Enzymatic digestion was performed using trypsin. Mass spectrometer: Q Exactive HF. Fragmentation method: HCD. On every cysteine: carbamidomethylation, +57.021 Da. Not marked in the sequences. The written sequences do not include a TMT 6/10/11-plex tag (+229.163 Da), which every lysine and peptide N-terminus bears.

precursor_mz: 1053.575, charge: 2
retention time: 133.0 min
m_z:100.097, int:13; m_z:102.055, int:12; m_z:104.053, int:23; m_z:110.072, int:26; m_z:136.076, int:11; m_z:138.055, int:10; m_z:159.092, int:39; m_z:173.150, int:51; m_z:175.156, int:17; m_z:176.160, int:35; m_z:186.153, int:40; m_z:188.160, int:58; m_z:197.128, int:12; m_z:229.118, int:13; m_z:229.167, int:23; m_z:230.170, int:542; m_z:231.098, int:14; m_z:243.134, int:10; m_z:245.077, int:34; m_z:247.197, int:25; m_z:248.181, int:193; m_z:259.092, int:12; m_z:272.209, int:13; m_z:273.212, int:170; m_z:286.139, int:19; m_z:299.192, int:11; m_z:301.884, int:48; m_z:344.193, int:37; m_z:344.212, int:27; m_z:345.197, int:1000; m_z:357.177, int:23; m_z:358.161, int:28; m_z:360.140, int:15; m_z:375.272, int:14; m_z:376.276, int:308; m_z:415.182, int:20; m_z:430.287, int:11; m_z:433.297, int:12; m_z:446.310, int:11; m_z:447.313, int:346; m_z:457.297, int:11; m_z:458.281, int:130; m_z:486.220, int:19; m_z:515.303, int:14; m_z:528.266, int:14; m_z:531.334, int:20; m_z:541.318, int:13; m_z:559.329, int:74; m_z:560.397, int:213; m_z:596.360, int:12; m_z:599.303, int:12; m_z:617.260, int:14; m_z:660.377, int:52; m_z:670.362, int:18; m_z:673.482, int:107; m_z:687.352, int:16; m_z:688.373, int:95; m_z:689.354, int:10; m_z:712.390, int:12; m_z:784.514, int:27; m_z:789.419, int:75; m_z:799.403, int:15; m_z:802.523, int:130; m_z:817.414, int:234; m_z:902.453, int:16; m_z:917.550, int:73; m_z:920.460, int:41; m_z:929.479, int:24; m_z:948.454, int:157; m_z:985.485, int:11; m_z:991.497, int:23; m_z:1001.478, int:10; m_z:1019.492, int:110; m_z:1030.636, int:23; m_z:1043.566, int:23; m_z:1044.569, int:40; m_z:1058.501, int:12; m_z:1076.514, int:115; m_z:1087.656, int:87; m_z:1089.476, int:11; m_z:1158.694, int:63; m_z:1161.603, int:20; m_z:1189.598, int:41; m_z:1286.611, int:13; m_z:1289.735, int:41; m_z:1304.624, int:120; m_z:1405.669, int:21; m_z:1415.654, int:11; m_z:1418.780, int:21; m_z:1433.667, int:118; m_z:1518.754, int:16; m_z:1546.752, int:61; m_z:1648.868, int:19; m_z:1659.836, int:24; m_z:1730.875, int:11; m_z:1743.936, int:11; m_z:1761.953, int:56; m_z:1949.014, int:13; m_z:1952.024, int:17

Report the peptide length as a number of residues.
The peptide is 15 residues long.

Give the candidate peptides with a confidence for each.
N[Deamidated]LTEEMAGLDEIIAK 99%

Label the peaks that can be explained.
* 102.06 = immonium E
* 104.05 = immonium M
* 229.12 = int. LD
* 230.17 = whole tag
* 231.10 = int. TE
* 243.13 = int. EI
* 245.08 = int. DE
* 259.09 = int. EE
* 286.14 = int. GLD
* 345.20 = b1
* 357.18 = int. AGLD
* 358.16 = int. LDE
* 360.14 = int. TEE
* 376.28 = y1
* 415.18 = int. GLDE
* 430.29 = a2
* 447.31 = y2
* 458.28 = b2
* 531.33 = a3
* 541.32 = b3-H2O
* 559.33 = b3
* 560.40 = y3
* 660.38 = a4
* 670.36 = b4-H2O
* 673.48 = y4
* 688.37 = b4
* 784.51 = y5-H2O
* 789.42 = a5
* 799.40 = b5-H2O
* 802.52 = y5
* 817.41 = b5
* 917.55 = y6
* 920.46 = a6
* 948.45 = b6
* 991.50 = a7
* 1001.48 = b7-H2O
* 1019.49 = b7
* 1030.64 = y7
* 1044.57 = p-H2O++
* 1058.50 = b8-H2O
* 1076.51 = b8
* 1087.66 = y8
* 1158.69 = y9
* 1161.60 = a9
* 1189.60 = b9
* 1286.61 = b10-H2O
* 1289.74 = y10
* 1304.62 = b10
* 1405.67 = a11
* 1415.65 = b11-H2O
* 1418.78 = y11
* 1433.67 = b11
* 1518.75 = a12
* 1546.75 = b12
* 1648.87 = y13
* 1659.84 = b13
* 1730.88 = b14
* 1743.94 = y14-H2O
* 1761.95 = y14